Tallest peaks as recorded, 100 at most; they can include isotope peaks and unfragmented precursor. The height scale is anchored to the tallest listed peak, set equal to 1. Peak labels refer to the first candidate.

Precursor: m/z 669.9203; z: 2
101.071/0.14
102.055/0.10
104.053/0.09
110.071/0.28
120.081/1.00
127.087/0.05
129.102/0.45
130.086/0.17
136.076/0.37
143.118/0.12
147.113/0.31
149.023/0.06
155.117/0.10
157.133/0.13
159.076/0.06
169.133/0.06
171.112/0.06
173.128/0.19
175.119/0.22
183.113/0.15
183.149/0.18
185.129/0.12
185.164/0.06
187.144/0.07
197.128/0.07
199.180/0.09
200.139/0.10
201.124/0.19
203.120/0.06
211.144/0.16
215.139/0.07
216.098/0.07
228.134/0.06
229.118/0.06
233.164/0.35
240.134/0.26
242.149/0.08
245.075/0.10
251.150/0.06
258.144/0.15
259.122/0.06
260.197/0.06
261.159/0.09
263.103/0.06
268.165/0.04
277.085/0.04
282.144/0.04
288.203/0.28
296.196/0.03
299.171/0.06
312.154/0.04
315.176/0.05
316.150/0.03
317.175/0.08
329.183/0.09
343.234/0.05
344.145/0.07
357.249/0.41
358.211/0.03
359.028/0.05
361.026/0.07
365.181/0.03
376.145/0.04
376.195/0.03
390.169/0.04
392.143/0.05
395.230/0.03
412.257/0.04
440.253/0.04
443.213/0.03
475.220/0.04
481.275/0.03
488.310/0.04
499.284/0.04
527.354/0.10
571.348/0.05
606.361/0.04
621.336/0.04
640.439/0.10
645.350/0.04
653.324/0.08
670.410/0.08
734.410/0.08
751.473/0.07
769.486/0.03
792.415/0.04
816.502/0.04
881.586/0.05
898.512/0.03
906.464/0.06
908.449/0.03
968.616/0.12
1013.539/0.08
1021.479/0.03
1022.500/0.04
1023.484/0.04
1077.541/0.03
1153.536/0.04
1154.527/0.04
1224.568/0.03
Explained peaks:
147.113 y1
260.197 y2
357.249 y3
527.354 y5
640.439 y6
881.586 y8
968.616 y9
201.124 b2
258.144 b3
571.348 b6
129.102 y1-H2O
130.086 y1-NH3
751.473 y7-NH3
183.113 b2-H2O
240.134 b3-H2O
440.253 b5-H2O
173.128 a2
268.165 internal GLP
299.171 internal QIG
329.183 internal SIQ
412.257 internal IQIG
101.071 immonium Q
Best match: LSGLSIQIGLPIK, confident, 99%
Chemical formula: C62H111N15O17; Calculated monoisotopic mass: 1337.8282 Da; Mass error: -1.6 ppm; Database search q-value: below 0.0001

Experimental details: The specimen is from Schistosoma mansoni. The sample: material: male head; time: adult, 45 days after mouse infection; sex: male. Digestion was done with trypsin.